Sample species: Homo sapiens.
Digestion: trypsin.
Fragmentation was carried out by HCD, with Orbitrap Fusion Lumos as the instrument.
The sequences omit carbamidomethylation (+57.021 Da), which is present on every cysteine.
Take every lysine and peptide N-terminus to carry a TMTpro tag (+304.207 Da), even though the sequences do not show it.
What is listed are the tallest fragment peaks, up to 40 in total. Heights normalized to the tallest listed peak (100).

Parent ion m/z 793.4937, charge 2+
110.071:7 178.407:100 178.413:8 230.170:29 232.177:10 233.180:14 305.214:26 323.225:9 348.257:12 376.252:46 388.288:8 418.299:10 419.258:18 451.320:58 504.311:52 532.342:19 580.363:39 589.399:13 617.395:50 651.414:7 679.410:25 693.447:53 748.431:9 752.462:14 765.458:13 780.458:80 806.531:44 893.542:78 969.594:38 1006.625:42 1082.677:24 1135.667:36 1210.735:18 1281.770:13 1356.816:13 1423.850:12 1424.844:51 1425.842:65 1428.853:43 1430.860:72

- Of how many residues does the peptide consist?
  Residues: 8.

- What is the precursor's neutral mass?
  1584.973 Da = 2 × (m/z − 1.00728).

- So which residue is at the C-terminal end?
  Lysine, symbol K.

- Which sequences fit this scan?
  AQLYLLEK - 0.99

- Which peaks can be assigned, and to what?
  - tag ion, 305.214
- a1+, 348.257
- b1+, 376.252
- y1+, 451.320
- b2+, 504.311
- y2+, 580.363
- a3+, 589.399
- b3+, 617.395
- y3+, 693.447
- a4+, 752.462
- b4+, 780.458
- y4+, 806.531
- b5+, 893.542
- y5+, 969.594
- b6+, 1006.625
- y6+, 1082.677
- b7+, 1135.667
- y7+, 1210.735

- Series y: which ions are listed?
  y1, y2, y3, y4, y5, y6 and y7.

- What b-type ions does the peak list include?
  b1, b2, b3, b4, b5, b6 and b7.

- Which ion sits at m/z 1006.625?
  Peak at m/z 1006.625, assigned b6+: the first 6 residues (AQLYLL), charge 1+.